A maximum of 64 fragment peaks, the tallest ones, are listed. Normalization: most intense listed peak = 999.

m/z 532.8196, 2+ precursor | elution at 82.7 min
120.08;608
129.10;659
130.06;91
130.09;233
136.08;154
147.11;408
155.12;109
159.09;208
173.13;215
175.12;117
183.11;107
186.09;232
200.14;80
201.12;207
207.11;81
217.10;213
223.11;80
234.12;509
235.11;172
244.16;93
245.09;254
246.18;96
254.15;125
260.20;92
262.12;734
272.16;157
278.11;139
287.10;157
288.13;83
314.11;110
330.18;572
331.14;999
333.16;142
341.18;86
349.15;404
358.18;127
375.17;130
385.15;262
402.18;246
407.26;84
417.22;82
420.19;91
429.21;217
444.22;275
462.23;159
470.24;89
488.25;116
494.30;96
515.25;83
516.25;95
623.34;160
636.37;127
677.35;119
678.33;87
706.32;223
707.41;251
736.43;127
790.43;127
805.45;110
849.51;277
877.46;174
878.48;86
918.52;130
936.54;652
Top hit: KSLLESFLK (0.99)
Theoretical neutral mass: 1063.6277 Da
Precursor mass error: -2.9 ppm
Matched intensity: 27%
Source protein: Sorting nexin-19 (SNX19, Q92543)
Taxon: Homo sapiens
Precursor neutral mass: 1063.625 Da
Interpreted peaks:
ion	m/z
F immonium	120.08
y1-H2O	129.10
y1-NH3	130.09
y1	147.11
y2	260.20
y3	407.26
y4	494.30
y5	623.34
y6	736.43
b7	805.45
y7	849.51
b8	918.52
y8	936.54

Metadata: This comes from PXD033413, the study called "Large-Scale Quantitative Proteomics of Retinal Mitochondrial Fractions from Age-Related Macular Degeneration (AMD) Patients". The analysed material came from Homo sapiens. Recorded for this sample: material: retinal pigment epithelium, organelle-enriched fraction; clinical group: early AMD (Minnesota Grading System stage 2). The peptides result from digestion with trypsin. The measurements were made on Orbitrap Fusion Lumos.